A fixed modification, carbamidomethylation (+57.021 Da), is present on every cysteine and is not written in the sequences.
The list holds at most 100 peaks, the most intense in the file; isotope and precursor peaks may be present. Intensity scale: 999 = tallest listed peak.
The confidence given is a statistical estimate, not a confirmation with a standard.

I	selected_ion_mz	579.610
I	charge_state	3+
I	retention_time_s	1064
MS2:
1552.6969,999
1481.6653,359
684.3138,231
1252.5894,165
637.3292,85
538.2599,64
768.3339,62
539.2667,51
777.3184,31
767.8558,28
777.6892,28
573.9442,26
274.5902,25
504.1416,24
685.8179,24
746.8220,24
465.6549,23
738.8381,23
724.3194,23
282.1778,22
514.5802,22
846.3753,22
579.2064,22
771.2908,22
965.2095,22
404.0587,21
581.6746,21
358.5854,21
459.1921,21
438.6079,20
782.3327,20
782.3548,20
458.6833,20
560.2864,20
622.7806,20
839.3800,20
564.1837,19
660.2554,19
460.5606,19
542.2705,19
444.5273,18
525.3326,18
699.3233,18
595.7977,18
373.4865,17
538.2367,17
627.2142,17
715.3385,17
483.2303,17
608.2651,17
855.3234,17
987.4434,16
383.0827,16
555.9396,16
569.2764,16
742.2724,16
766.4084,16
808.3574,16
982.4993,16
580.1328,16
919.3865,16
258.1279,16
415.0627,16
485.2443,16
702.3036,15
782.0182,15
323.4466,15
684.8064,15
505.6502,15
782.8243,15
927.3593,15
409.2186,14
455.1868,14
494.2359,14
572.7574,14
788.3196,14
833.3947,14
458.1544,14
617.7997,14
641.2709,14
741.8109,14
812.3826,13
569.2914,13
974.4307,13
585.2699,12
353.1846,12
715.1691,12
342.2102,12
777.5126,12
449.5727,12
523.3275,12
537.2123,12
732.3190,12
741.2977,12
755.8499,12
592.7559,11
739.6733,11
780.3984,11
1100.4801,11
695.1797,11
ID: ALANDDRSEQVEAYR (near certain)
PTMs: none
Matched intensity: 59%
Backbone bonds with an ion: 9 of 14
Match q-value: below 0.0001
Protein: 2-polyprenylphenol 6-hydroxylase accessory protein ubiB (CCNA_03421, A0A0H3CD82)
Precursor neutral mass: 1735.808 Da
Interpreted peaks: 353.1846: b4-NH3+, 409.2186: y3+, 538.2599: y4+, 560.2864: y9-H2O++, 569.2914: y9++, 573.9442: parent-NH3+++, 617.7997: y10-H2O++, 637.3292: y5+, 684.3138: y11++, 732.3190: y12-H2O++, 767.8558: y13-H2O++, 768.3339: y13-NH3++, 833.3947: y14++, 1100.4801: b10+, 1252.5894: y10+, 1481.6653: y12+, 1552.6969: y13+

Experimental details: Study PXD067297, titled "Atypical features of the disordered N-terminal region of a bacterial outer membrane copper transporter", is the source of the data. This sample is of Caulobacter vibrioides NA1000 origin. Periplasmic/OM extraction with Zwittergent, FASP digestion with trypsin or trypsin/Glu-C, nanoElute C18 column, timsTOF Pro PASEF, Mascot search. Sample details: strain: NA1000; medium: PYE. Peptides were generated by digestion with trypsin. Mass spectrometer: timsTOF Pro.